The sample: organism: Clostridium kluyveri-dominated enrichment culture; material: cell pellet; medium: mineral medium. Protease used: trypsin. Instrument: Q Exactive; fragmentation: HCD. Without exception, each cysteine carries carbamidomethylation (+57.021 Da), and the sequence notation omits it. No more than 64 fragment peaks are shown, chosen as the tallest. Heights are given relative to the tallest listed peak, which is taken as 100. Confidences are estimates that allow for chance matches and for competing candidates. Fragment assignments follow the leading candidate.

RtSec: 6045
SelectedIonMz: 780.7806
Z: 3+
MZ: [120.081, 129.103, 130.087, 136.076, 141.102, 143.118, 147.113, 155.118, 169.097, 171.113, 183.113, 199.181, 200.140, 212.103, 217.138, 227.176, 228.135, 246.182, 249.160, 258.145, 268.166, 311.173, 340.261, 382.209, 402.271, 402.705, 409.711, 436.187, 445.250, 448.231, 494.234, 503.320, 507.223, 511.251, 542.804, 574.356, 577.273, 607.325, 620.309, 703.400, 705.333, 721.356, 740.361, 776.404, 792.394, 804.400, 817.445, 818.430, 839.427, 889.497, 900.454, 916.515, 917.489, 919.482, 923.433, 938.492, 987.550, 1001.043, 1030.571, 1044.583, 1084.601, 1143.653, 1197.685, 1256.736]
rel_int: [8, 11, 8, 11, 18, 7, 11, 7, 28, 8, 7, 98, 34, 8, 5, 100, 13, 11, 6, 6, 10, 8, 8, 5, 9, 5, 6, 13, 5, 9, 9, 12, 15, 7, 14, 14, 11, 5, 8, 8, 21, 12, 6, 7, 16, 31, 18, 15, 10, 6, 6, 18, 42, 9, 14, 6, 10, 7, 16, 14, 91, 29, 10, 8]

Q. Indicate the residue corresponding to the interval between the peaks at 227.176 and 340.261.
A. Spacing 113.085 -> leucine or isoleucine (L/I), residue mass 113.084.

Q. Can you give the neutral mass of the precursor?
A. 2339.320 Da, from (m/z − 1.00728) × 3.

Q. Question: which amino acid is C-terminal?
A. It is lysine (K).

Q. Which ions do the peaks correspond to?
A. 129.103 -> y1-H2O; 130.087 -> y1-NH3; 141.102 -> int(PA-CO); 143.118 -> int(AV-CO); 147.113 -> y1; 169.097 -> int(PA); 171.113 -> int(AV); 199.181 -> a2; 200.140 -> int(QV-CO); 212.103 -> int(PN); 227.176 -> b2; 228.135 -> int(QV); 246.182 -> y2; 258.145 -> int(TGV); 268.166 -> int(PAV); 311.173 -> int(PNV); 340.261 -> b3; 382.209 -> int(PAVN); 402.271 -> y4; 448.231 -> int(PNVH); 494.234 -> int(VHEQ); 503.320 -> y5; 511.251 -> int(PAVNE); 542.804 -> y11²⁺; 574.356 -> y6; 577.273 -> int(PNVHE); 703.400 -> y7; 705.333 -> int(PNVHEQ); 817.445 -> y8; 987.550 -> y10; 1001.043 -> y19²⁺; 1044.583 -> b9; 1084.601 -> y11; 1143.653 -> b10; 1197.685 -> y12; 1256.736 -> b11

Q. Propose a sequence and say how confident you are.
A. LLLPNVHEQVIPAVNEATGVVK, probability 0.99

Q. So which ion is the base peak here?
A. The signal at m/z 227.176 corresponds to b2, namely the first 2 residues (LL), charge 1+.

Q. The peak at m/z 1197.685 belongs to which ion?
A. m/z 1197.685 corresponds to y12, i.e. the last 12 residues (IPAVNEATGVVK), charge 1+.

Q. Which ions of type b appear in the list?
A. b2, b3, b9, b10 and b11.